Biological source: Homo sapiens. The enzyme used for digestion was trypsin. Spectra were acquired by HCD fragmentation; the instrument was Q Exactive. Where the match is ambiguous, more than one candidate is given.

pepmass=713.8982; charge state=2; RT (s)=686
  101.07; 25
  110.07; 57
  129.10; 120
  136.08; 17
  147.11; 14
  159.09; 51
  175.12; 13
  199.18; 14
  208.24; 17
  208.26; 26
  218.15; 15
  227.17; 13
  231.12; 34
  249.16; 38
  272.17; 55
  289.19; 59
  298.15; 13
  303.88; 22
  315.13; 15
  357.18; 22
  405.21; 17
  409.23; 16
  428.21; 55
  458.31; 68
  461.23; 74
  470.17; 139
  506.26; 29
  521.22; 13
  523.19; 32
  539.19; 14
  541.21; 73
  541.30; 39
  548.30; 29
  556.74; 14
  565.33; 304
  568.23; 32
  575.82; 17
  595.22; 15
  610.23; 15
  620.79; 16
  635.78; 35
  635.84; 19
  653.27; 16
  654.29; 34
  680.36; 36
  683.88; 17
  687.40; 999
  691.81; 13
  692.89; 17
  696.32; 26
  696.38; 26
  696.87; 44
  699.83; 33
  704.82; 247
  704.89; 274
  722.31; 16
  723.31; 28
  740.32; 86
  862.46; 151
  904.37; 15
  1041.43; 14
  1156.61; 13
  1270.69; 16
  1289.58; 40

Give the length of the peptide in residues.
A total of 11 residues.

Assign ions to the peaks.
[(175.12, "y1"), (272.17, "y2"), (565.33, "y4"), (680.36, "y5"), (575.82, "y9²⁺"), (405.21, "b3"), (506.26, "b4"), (862.46, "b7"), (548.30, "y4-NH3"), (249.16, "a2"), (704.89, "precursor-H2O²⁺"), (101.07, "immonium Q"), (110.07, "immonium H"), (136.08, "immonium Y")]

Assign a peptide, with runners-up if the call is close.
YIQTLKDHRPR
Match confidence: 99%

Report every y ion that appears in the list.
y1, y2, y4, y5 and y9.

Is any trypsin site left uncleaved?
Missed sites: 1, after K6.